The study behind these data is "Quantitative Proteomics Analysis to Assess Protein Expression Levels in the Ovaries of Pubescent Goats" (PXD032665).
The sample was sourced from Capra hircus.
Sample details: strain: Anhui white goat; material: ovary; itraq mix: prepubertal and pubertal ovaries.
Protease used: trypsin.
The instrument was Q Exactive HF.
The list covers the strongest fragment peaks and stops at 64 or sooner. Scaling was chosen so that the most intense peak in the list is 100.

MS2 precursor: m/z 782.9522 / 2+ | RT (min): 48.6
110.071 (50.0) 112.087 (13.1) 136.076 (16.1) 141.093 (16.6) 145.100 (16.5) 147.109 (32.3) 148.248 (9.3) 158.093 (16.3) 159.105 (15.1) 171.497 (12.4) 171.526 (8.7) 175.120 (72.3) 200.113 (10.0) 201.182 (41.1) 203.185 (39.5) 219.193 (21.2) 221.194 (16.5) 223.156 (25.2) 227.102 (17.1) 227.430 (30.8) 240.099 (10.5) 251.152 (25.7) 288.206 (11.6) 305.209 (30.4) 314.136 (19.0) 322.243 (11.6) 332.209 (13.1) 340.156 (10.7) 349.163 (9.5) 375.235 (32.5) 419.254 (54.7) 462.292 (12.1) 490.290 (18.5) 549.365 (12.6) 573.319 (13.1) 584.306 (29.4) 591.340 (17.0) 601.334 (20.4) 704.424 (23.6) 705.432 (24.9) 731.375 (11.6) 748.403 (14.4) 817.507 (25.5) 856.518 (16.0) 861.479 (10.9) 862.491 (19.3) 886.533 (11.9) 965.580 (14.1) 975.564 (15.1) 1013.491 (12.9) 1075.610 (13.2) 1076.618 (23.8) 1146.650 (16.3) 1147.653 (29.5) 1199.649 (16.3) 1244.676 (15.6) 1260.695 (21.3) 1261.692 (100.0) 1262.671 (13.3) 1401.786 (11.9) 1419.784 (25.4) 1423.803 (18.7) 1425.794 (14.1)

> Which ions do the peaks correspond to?
175.120 [y1], 288.206 [y2], 375.235 [y3], 601.334 [y5], 748.403 [y6], 861.479 [y7], 1075.610 [y9], 1146.650 [y10], 419.254 [b1], 490.290 [b2], 591.340 [b3], 704.424 [b4], 817.507 [b5], 158.093 [y1-NH3], 584.306 [y5-NH3], 731.375 [y6-NH3], 573.319 [b3-H2O], 1260.695 [b9-NH3], 462.292 [a2], 314.136 [internal PES], 112.087 [Imm-R-NH3]

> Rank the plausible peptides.
[+304.2054]-NATLLFPESIR, confident